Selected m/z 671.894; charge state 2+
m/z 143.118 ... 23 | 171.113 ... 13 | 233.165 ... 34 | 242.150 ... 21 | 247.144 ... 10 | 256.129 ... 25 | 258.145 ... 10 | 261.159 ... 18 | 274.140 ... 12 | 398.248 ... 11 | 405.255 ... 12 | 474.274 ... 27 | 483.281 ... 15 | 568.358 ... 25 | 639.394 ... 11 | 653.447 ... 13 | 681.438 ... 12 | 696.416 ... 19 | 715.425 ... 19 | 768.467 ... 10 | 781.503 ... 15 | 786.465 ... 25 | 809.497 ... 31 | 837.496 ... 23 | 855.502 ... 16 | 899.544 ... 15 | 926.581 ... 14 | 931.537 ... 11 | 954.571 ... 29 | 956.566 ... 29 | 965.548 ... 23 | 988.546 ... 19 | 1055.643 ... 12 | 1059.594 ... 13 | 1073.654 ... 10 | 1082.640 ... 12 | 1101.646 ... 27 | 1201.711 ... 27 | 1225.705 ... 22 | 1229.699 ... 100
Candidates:
1. QLIKSQ[Deamidated]RVQNK [0.50]
2. QLIKSQRVQ[Deamidated]NK [0.35]
3. QLIKSQR[Deamidated]VQNK [0.10]
Source protein: Phosphatidylinositol 3,4,5-trisphosphate 5-phosphatase 2 (INPPL1, O15357)
Location: 366-376
Species: Homo sapiens
Neutral mass: 1341.773 Da
Peak assignments under the best match: 261.159 y2 +NK; 988.546 y8; 1101.646 y9 +I; 242.150 b2 +QL; 855.502 b7; 954.571 b8 +V; 1082.640 b9 +Q; 837.496 b7-H2O; 926.581 a8

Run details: This one is from Homo sapiens. Sample conditions: material: lens fiber cells; extract: urea-insoluble fraction. enzyme=trypsin. Instrument used: Q Exactive. Fragmentation used: HCD.